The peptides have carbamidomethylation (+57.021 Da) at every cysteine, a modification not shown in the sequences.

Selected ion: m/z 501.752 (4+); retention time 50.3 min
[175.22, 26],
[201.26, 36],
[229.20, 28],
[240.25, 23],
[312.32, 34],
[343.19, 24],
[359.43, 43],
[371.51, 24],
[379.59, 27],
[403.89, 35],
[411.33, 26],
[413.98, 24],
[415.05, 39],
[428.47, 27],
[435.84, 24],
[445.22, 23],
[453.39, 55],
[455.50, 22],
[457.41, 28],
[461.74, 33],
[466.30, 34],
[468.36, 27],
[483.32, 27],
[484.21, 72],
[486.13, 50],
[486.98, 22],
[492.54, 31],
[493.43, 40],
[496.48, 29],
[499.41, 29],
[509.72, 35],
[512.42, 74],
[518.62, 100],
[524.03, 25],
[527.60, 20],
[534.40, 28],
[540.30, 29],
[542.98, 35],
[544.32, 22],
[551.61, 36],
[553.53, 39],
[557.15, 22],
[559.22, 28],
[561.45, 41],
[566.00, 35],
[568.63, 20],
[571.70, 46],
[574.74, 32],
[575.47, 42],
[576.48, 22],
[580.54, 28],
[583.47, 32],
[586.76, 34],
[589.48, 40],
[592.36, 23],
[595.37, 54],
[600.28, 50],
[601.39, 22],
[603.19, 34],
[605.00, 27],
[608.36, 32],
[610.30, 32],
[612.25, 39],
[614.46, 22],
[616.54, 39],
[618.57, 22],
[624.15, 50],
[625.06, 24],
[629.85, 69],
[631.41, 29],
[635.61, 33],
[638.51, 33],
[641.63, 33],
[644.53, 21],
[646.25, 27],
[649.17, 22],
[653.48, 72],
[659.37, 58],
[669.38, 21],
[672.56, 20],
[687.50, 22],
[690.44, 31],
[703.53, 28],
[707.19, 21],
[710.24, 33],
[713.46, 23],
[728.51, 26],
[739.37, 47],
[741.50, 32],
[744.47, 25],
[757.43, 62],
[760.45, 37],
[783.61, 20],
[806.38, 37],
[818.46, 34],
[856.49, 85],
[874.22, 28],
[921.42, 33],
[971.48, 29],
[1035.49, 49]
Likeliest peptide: VEEKVDGVINDFM[Oxidation]TVHR - very high
PTMs: oxidation on M13; Elemental formula: C86H138N24O29S; Calculated mass: 2002.9782 Da; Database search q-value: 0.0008; Organism: Pogona vitticeps; Measured neutral mass: 2002.979 Da
Peak assignments: y1 = 175.22 | a2 = 201.26 | b2 = 229.20 | y2 = 312.32 | y3 = 411.33 | y4 = 512.42 | y8++ = 518.62 | y9++ = 574.74 | y5 = 659.37 | y12++ = 710.24 | b7 = 757.43 | y6 = 806.38 | b8 = 856.49 | y7 = 921.42 | y8 = 1035.49

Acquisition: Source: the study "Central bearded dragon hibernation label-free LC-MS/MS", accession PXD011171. The biological source of the sample is Pogona vitticeps. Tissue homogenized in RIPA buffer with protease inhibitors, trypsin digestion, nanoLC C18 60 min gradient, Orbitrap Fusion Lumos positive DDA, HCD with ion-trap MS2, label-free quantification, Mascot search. The protease here was trypsin. Analysis was carried out on Orbitrap Fusion Lumos. The fragment scans are low resolution (about ±0.5 m/z).